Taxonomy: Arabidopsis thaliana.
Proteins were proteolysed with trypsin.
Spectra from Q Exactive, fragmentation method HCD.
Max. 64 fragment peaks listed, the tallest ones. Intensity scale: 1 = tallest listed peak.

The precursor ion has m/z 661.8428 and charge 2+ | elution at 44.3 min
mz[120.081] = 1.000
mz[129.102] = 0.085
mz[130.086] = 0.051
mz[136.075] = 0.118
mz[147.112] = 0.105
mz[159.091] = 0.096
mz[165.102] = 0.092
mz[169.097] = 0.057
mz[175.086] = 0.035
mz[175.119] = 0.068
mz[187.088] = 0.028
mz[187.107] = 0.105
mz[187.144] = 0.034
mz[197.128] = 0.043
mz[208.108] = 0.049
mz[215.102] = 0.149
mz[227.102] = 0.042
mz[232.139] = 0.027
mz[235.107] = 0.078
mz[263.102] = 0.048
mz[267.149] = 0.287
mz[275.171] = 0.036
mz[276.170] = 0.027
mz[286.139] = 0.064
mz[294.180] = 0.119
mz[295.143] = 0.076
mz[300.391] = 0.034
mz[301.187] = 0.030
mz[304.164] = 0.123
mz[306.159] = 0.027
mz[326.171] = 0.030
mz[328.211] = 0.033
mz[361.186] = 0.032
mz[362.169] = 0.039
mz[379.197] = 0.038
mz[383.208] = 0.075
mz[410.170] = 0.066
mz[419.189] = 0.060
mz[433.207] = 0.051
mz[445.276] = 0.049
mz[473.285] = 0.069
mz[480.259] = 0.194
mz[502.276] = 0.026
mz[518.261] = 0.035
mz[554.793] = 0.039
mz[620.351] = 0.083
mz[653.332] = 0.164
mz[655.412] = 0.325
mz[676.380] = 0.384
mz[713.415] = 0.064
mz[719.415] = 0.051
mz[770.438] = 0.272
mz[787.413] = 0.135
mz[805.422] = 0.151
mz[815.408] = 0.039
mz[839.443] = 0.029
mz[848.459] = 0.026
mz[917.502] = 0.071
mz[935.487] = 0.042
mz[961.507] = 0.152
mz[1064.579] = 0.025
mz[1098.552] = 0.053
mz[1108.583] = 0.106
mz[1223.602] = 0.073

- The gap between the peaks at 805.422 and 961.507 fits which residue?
  With a residue mass of 156.090, lysine (K) with formylation matches the gap of 156.085.

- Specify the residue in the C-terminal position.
  Lysine, i.e. K.

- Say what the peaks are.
  147.112 y_1 +K, 294.180 y_2 +F, 480.259 y_3 +W, 676.380 y_5 +PV, 805.422 y_6 +E, 961.507 y_7 +K(+27.99), 1108.583 y_8 +F, 554.793 y_8^2+, 1223.602 y_9 +D, 215.102 b_2 +VD, 362.169 b_3 +F, 518.261 b_4 +K(+27.99), 129.102 y_1-18, 130.086 y_1-17, 276.170 y_2-18, 787.413 y_6-18, 187.107 a_2, 653.332 p-17^2+, 197.128 int PV, 227.102 int EP, 235.107 int DF-28, 263.102 int DF, 286.139 int K(+27.99)E, 304.164 int FK(+27.99), 326.171 int EPV, 383.208 int PVW, 419.189 int DFK(+27.99), 433.207 int FK(+27.99)E, 120.081 F immonium, 159.091 W immonium

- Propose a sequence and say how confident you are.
    VDFK(+27.99)EPVWFK 90%

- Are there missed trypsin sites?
  Missed sites: 0.

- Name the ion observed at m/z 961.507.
  The signal at m/z 961.507 is annotated y_7: the last 7 residues (KEPVWFK), charge 1+.

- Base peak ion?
  The m/z 120.081 peak is F immonium, meaning the immonium ion of phenylalanine.